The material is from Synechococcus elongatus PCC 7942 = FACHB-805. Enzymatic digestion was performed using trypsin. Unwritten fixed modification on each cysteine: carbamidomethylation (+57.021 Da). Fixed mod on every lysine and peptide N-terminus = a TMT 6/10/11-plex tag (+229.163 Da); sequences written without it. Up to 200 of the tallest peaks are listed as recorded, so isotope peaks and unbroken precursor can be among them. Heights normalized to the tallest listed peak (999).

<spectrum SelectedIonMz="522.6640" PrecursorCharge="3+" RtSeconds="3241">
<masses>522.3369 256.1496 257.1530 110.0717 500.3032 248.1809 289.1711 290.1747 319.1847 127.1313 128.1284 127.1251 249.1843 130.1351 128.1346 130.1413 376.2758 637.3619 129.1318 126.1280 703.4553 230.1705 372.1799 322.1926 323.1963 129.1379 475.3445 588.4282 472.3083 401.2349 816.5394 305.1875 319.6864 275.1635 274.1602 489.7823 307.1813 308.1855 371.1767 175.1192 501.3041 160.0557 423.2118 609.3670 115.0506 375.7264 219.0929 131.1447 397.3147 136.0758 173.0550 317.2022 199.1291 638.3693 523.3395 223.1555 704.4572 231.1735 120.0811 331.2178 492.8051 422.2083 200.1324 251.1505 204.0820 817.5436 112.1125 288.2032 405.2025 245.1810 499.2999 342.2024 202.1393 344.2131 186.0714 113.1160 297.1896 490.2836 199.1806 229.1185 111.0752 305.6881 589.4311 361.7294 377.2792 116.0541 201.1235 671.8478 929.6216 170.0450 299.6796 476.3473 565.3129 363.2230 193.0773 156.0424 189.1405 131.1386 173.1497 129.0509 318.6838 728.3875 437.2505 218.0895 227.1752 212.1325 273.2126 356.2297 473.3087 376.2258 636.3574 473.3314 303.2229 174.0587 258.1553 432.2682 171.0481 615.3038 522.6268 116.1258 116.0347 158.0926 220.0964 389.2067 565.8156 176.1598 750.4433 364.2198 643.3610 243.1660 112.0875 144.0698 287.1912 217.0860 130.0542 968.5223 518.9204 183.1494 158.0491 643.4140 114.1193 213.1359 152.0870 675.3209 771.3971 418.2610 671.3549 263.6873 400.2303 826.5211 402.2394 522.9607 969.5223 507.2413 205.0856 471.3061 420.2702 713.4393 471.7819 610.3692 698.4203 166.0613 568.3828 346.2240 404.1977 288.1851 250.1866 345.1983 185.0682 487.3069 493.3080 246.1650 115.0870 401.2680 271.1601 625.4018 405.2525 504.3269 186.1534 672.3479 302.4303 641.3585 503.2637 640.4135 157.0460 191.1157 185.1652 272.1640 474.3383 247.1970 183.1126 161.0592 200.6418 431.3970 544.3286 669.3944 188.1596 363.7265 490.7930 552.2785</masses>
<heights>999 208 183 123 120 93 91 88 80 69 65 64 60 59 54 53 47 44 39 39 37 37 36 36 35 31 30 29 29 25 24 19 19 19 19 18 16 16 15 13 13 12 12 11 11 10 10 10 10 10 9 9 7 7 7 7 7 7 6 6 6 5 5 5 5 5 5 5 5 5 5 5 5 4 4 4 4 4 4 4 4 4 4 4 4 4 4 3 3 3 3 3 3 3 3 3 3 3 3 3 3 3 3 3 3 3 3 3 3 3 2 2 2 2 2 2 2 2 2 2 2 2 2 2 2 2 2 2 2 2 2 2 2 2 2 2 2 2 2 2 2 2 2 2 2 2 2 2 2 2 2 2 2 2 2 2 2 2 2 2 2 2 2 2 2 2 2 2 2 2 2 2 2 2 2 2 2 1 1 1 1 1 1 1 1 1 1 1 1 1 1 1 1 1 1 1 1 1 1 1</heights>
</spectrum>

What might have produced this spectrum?
NGVHIIDLVK
P(correct): 0.99
Other possibilities: n/a

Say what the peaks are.
110.0717 [Imm-H], 111.0752 [Imm-H iso1], 126.1280 [reporter ion], 127.1251 [reporter ion], 127.1313 [reporter ion], 128.1284 [reporter ion], 128.1346 [reporter ion], 129.1318 [reporter ion], 129.1379 [reporter ion], 130.1351 [reporter ion], 130.1413 [reporter ion], 131.1386 [reporter ion], 131.1447 [reporter ion], 199.1806 [int. II-CO], 201.1235 [int. ID-CO], 223.1555 [int. HI-CO], 227.1752 [int. II], 229.1185 [int. ID], 230.1705 [tag ion], 231.1735 [tag ion iso1], 251.1505 [int. HI], 319.1847 [b4++], 319.6864 [b4++ iso1], 342.2024 [int. IID], 344.2131 [b1], 356.2297 [y7+++], 375.7264 [b5++], 376.2258 [b5++ iso1], 376.2758 [y1], 377.2792 [y1 iso1], 401.2349 [b2], 402.2394 [b2 iso1], 432.2682 [b6++], 472.3083 [a3], 473.3087 [a3 iso1], 475.3445 [y2], 476.3473 [y2 iso1], 489.7823 [b7++], 490.2836 [b7++ iso1], 500.3032 [b3], 501.3041 [b3 iso1], 588.4282 [y3], 589.4311 [y3 iso1], 609.3670 [a4], 610.3692 [a4 iso1], 637.3619 [b4], 638.3693 [b4 iso1], 703.4553 [y4], 704.4572 [y4 iso1], 750.4433 [b5], 816.5394 [y5], 817.5436 [y5 iso1], 929.6216 [y6]